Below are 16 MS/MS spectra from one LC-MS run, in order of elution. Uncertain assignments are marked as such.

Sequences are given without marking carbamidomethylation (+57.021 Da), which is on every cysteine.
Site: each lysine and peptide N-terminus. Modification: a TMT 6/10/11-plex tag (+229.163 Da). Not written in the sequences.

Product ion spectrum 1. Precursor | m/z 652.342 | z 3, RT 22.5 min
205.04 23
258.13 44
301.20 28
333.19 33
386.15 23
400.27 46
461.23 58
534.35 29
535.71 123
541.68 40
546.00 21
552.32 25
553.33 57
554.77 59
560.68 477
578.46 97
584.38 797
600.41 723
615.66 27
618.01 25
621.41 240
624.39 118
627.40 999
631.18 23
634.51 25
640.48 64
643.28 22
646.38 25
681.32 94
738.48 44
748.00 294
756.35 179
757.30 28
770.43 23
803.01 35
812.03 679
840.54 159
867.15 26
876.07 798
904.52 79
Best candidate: KPEAGEEPPTQGAEG, 90%
Bond coverage: 6 of 14
Species: Homo sapiens
Ion assignments:
| m/z | ion |
|---|---|
| 205.04 | y2 |
| 333.19 | y4 |
| 461.23 | y5 |
| 756.35 | y8 |
| 535.71 | b6²⁺ |
| 600.41 | b7²⁺ |
| 748.00 | b10²⁺ |
| 812.03 | b11²⁺ |
| 840.54 | b12²⁺ |
| 876.07 | b13²⁺ |
| 258.13 | y3-H2O |
| 757.30 | y8+i |

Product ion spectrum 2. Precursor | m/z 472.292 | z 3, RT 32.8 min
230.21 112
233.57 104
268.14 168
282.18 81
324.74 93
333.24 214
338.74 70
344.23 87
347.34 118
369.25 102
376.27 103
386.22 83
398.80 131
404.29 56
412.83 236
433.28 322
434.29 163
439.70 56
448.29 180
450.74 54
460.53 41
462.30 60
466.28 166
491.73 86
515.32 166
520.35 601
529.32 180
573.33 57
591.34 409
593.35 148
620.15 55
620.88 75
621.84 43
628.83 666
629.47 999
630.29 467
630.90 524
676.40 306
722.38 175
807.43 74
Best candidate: RPPLMASGK, 99%
Bond coverage: 6 of 8
Species: Homo sapiens
Ion assignments:
| m/z | ion |
|---|---|
| 376.27 | y1 |
| 433.28 | y2 |
| 520.35 | y3 |
| 591.34 | y4 |
| 722.38 | y5 |
| 515.32 | y8²⁺ |
| 386.22 | b1 |
| 347.34 | b4²⁺ |
| 412.83 | b5²⁺ |
| 448.29 | b6²⁺ |
| 491.73 | b7²⁺ |
| 573.33 | y4-H2O |
| 807.43 | b5-NH3 |

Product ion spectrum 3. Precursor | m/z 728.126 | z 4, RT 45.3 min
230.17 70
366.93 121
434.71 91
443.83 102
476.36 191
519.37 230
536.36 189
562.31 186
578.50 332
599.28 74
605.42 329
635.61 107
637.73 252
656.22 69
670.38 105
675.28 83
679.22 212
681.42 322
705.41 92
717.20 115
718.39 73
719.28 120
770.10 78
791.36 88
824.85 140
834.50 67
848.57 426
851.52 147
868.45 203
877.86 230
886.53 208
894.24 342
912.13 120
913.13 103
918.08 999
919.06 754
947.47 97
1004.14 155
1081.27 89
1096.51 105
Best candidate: HATAEEVEEEERDRIPGPVCK, 99%
Bond coverage: 12 of 20
Species: Homo sapiens
Ion assignments:
| m/z | ion |
|---|---|
| 536.36 | y2 |
| 366.93 | y4²⁺ |
| 886.53 | y6 |
| 443.83 | y6²⁺ |
| 578.50 | y8²⁺ |
| 476.36 | y10³⁺ |
| 562.31 | y12³⁺ |
| 605.42 | y13³⁺ |
| 681.42 | y15³⁺ |
| 791.36 | y18³⁺ |
| 824.85 | y19³⁺ |
| 848.57 | y20³⁺ |
| 868.45 | b6 |
| 434.71 | b6²⁺ |
| 1096.51 | b8 |
| 877.86 | b13²⁺ |
| 637.73 | b14³⁺ |
| 519.37 | y11³⁺ or y2-NH3 |

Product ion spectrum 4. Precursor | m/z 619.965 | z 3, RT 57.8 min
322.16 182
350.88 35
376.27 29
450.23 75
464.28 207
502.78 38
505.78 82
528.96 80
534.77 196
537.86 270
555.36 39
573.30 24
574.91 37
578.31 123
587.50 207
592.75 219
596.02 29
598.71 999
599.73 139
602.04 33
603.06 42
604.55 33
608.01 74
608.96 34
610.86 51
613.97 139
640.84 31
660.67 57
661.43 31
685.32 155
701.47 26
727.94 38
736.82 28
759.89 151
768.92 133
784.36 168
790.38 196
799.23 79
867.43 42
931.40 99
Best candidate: QGYPDHM[Oxidation]VFSEFR, 99%
Bond coverage: 7 of 12
Species: Homo sapiens
Ion assignments:
| m/z | ion |
|---|---|
| 322.16 | y2 |
| 685.32 | y5 |
| 784.36 | y6 |
| 931.40 | y7 |
| 534.77 | y8²⁺ |
| 592.75 | y9²⁺ |
| 640.84 | y10²⁺ |
| 578.31 | b3 |
| 790.38 | b5 |
| 464.28 | b6²⁺ |
| 537.86 | b7²⁺ |
| 587.50 | b8²⁺ |
| 768.92 | b11²⁺ |
| 528.96 | b7-H2O²⁺ |
| 759.89 | b11-H2O²⁺ |
| 613.97 | prec-H2O³⁺ |

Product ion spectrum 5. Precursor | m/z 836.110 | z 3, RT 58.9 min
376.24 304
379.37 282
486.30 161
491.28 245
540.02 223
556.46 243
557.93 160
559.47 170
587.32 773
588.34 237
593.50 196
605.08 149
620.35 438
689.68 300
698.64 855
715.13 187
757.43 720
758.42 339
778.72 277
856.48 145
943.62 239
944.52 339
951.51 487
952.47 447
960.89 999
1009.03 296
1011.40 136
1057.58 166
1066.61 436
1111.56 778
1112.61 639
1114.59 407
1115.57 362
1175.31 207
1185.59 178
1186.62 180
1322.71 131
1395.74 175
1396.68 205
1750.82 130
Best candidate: QQTPPGLCPLAGNSVHEDK, 99%
Bond coverage: 14 of 18
Species: Homo sapiens
Ion assignments:
| m/z | ion |
|---|---|
| 376.24 | y1 |
| 491.28 | y2 |
| 620.35 | y3 |
| 757.43 | y4 |
| 379.37 | y4²⁺ |
| 856.48 | y5 |
| 943.62 | y6 |
| 1057.58 | y7 |
| 1114.59 | y8 |
| 557.93 | y8²⁺ |
| 1185.59 | y9 |
| 593.50 | y9²⁺ |
| 1395.74 | y11 |
| 698.64 | y11²⁺ |
| 778.72 | y12²⁺ |
| 960.89 | y16²⁺ |
| 1011.40 | y17²⁺ |
| 486.30 | b2 |
| 587.32 | b3 |
| 951.51 | b7 |
| 1111.56 | b8 |
| 556.46 | b8²⁺ |
| 605.08 | b9²⁺ |
| 559.47 | a3 |
| 588.34 | b3+i |
| 758.42 | y4+i |
| 1112.61 | b8+i |
| 1115.57 | y8+i |

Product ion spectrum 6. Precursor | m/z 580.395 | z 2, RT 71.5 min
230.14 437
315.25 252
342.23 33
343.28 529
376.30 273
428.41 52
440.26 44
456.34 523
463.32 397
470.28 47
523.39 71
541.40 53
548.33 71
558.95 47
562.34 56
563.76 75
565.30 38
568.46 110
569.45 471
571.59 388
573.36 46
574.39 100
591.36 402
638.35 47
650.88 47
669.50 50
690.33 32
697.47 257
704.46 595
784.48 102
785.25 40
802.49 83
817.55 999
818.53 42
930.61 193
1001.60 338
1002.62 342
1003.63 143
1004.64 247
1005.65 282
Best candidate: no reliable match

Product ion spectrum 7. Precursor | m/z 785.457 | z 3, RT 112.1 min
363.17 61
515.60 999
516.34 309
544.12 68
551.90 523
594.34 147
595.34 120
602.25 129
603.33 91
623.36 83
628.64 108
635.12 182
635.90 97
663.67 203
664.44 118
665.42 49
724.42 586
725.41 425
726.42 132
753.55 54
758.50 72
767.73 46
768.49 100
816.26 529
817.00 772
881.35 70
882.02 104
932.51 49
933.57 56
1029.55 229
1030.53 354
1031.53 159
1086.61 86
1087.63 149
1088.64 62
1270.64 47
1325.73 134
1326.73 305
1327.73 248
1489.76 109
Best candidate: AAPLAAPPPAPAAPPAVAPPAGPR, 90%
Bond coverage: 6 of 23
Species: Homo sapiens
Ion assignments:
| m/z | ion |
|---|---|
| 594.34 | y6 |
| 932.51 | y10 |
| 1029.55 | y11 |
| 515.60 | y11²⁺ |
| 635.12 | y14²⁺ |
| 767.73 | y17²⁺ |
| 816.26 | y18²⁺ |
| 724.42 | b6 |
| 1086.61 | b10 |
| 1325.73 | b13 |
| 663.67 | b13²⁺ |
| 881.35 | b18²⁺ |
| 758.50 | y17-H2O²⁺ |

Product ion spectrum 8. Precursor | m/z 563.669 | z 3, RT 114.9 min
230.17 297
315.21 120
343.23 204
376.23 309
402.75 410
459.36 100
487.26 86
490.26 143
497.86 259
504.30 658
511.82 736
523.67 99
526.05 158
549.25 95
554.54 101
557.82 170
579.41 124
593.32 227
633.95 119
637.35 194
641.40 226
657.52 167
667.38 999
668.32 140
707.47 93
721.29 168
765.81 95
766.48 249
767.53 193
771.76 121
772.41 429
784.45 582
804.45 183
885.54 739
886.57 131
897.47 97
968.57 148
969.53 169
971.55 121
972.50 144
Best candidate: VLQAMLHYQK, 99%
Bond coverage: 6 of 9
Species: Homo sapiens
Ion assignments:
| m/z | ion |
|---|---|
| 376.23 | y1 |
| 504.30 | y2 |
| 667.38 | y3 |
| 804.45 | y4 |
| 402.75 | y4²⁺ |
| 459.36 | y5²⁺ |
| 641.40 | b4 |
| 772.41 | b5 |
| 885.54 | b6 |
| 511.82 | b7²⁺ |
| 593.32 | b8²⁺ |
| 657.52 | b9²⁺ |
| 487.26 | y2-NH3 |
| 557.82 | prec-H2O³⁺ |
| 668.32 | y3+i |
| 886.57 | b6+i |

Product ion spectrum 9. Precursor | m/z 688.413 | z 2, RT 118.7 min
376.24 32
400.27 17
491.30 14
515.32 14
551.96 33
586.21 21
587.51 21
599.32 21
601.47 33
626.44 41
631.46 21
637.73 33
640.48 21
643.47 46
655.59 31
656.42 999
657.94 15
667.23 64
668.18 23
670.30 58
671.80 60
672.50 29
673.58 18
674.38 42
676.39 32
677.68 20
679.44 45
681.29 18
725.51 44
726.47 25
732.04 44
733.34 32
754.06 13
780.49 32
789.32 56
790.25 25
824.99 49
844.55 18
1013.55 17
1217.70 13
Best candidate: GLWM[Oxidation]PLGK, 80%
Ion assignments:
| m/z | ion |
|---|---|
| 376.24 | y1 |
| 643.47 | y4 |
| 400.27 | b2 |
| 586.21 | b3 |
| 733.34 | b4 |
| 626.44 | y4-NH3 |
| 679.44 | prec-H2O²⁺ |

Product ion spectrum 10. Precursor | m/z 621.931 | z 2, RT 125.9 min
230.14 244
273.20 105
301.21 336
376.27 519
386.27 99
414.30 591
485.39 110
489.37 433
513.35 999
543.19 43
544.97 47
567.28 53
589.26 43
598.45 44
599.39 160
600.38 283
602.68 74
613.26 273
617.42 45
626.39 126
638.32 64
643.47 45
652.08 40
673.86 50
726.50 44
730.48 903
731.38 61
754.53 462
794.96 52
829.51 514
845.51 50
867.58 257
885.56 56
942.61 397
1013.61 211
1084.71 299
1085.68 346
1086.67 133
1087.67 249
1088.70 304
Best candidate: ALVLQLK, 99%
Bond coverage: 6 of 6
Species: Homo sapiens
Ion assignments:
| m/z | ion |
|---|---|
| 376.27 | y1 |
| 489.37 | y2 |
| 617.42 | y3 |
| 730.48 | y4 |
| 829.51 | y5 |
| 942.61 | y6 |
| 301.21 | b1 |
| 414.30 | b2 |
| 513.35 | b3 |
| 626.39 | b4 |
| 754.53 | b5 |
| 867.58 | b6 |
| 599.39 | y3-H2O |
| 600.38 | y3-NH3 |
| 273.20 | a1 |
| 386.27 | a2 |
| 485.39 | a3 |
| 598.45 | a4 |
| 726.50 | a5 |
| 731.38 | y4+i |

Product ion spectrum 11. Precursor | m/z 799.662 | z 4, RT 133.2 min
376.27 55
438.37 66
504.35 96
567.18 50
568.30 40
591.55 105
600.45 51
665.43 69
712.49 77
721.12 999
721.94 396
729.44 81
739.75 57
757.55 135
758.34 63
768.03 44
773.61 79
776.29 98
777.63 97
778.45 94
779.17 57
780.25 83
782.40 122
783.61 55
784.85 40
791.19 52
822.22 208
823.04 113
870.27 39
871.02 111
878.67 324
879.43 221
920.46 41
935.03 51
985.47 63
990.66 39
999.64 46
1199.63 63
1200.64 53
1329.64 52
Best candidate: VGANGEVETLEQGELPPQEDPSWQK, 90%
Bond coverage: 6 of 24
Species: Homo sapiens
Ion assignments:
| m/z | ion |
|---|---|
| 376.27 | y1 |
| 504.35 | y2 |
| 721.12 | y10²⁺ |
| 985.47 | b8 |
| 1199.63 | b10 |
| 822.22 | b14²⁺ |
| 878.67 | b15²⁺ |
| 757.55 | b13²⁺ or b6 |
| 777.63 | y4 or y11²⁺ |
| 1200.64 | b10+i |

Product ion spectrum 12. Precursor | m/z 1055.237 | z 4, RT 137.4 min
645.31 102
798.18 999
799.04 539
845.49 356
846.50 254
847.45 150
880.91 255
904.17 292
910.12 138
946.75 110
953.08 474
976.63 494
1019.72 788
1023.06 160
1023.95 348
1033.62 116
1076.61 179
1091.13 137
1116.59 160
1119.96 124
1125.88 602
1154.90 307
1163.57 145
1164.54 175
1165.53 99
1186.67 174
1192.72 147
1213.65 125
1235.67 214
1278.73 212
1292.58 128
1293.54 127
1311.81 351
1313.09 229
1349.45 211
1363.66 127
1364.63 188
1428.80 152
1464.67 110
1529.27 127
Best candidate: RPWRPEEAVEDPDEEDEDNTSEAENGFSLEEVLR, 90%
Bond coverage: 8 of 33
Species: Homo sapiens
Ion assignments:
| m/z | ion |
|---|---|
| 645.31 | y5 |
| 845.49 | y7 |
| 1163.57 | y10 |
| 1292.58 | y11 |
| 1019.72 | y18²⁺ |
| 798.18 | b11²⁺ |
| 904.17 | b13²⁺ |
| 1154.90 | b17²⁺ |
| 1363.66 | y12 or b21²⁺ |
| 1293.54 | y11+i |

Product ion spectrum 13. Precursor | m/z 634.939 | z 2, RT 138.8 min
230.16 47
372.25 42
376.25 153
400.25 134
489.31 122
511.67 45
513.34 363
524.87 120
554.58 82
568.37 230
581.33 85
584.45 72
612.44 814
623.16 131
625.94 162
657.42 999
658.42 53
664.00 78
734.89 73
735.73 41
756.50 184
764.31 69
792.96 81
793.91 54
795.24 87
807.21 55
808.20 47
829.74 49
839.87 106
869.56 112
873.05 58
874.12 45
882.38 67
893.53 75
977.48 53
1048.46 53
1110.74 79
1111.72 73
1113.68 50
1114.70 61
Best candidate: GLLVPALK, 85%
Bond coverage: 5 of 7
Species: Homo sapiens
Ion assignments:
| m/z | ion |
|---|---|
| 376.25 | y1 |
| 489.31 | y2 |
| 657.42 | y4 |
| 756.50 | y5 |
| 869.56 | y6 |
| 400.25 | b2 |
| 513.34 | b3 |
| 612.44 | b4 |
| 893.53 | b7 |
| 372.25 | a2 |
| 584.45 | a4 |
| 625.94 | prec-H2O²⁺ |
| 658.42 | y4+i |

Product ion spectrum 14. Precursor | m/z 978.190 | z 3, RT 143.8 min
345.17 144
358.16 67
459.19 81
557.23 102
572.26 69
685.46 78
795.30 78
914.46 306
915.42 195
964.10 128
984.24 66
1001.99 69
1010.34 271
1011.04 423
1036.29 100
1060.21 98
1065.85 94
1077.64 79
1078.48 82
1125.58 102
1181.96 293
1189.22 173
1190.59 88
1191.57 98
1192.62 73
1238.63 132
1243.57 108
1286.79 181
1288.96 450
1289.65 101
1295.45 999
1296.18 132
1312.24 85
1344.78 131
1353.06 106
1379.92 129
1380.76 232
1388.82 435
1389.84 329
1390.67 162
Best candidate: QTILNDYITSQQMQVNLRPDVAR, 90%
Bond coverage: 10 of 22
Species: Homo sapiens
Ion assignments:
| m/z | ion |
|---|---|
| 345.17 | y3 |
| 557.23 | y5 |
| 1010.34 | y17²⁺ |
| 358.16 | b1 |
| 459.19 | b2 |
| 572.26 | b3 |
| 685.46 | b4 |
| 914.46 | b6 |
| 1077.64 | b7 |
| 1190.59 | b8 |
| 1379.92 | b22²⁺ |
| 915.42 | b6+i |

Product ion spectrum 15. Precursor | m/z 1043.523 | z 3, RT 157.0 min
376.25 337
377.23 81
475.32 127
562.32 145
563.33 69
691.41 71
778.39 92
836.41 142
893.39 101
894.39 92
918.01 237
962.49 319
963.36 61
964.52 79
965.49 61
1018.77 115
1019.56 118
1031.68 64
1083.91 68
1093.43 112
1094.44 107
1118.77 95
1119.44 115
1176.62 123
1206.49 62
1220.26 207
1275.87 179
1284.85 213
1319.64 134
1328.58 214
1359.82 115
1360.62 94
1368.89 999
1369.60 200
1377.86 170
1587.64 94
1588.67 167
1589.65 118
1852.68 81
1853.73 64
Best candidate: VLASDADEGSNADITYAIEADSESVK, 90%
Bond coverage: 10 of 25
Species: Homo sapiens
Ion assignments:
| m/z | ion |
|---|---|
| 376.25 | y1 |
| 475.32 | y2 |
| 562.32 | y3 |
| 691.41 | y4 |
| 778.39 | y5 |
| 893.39 | y6 |
| 964.52 | y7 |
| 1093.43 | y8 |
| 1206.49 | y9 |
| 1587.64 | b14 |
| 1018.77 | b18²⁺ |
| 1118.77 | b20²⁺ |
| 836.41 | b15-H2O²⁺ or b15-NH3²⁺ |
| 377.23 | y1+i |
| 563.33 | y3+i |
| 965.49 | y7+i |

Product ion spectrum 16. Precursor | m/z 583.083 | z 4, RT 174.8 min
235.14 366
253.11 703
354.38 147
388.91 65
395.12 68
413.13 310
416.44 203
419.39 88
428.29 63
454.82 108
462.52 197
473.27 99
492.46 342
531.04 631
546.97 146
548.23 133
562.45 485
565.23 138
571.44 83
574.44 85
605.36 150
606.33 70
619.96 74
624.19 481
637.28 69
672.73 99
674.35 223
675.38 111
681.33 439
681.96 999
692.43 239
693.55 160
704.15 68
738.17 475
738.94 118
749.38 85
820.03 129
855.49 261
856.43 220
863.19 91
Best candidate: VYISYLDSVHFFRPK, 99%
Bond coverage: 9 of 14
Species: Homo sapiens
Ion assignments:
| m/z | ion |
|---|---|
| 473.27 | y2 |
| 388.91 | y4²⁺ |
| 462.52 | y5²⁺ |
| 531.04 | y6²⁺ |
| 624.19 | y8²⁺ |
| 416.44 | y8³⁺ |
| 681.33 | y9²⁺ |
| 454.82 | y9³⁺ |
| 738.17 | y10²⁺ |
| 546.97 | y11³⁺ |
| 863.19 | y12²⁺ |
| 605.36 | b3 |
| 692.43 | b4 |
| 855.49 | b5 |
| 428.29 | b5²⁺ |
| 704.15 | b10²⁺ |
| 619.96 | b13³⁺ |
| 674.35 | b4-H2O |
| 492.46 | b2 or y10³⁺ |
| 606.33 | b3+i |
| 675.38 | b4-H2O+i |

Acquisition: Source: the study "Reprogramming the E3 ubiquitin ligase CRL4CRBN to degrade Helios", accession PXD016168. The sample comes from Homo sapiens. Recorded for this sample: run type: fraction series; strain: Jurkat; material: cells; health: T-cell acute lymphoblastic leukemia cell line; time: 4 hours; tmt channels: vehicle (DMSO) x3, ALV1 1 µM, ALV2 1 µM; fraction: 6. Protein digestion was performed with trypsin. Instrument = Orbitrap Fusion Lumos; fragmentation = CID. Fragments were measured at unit resolution, so match them within 0.5 m/z.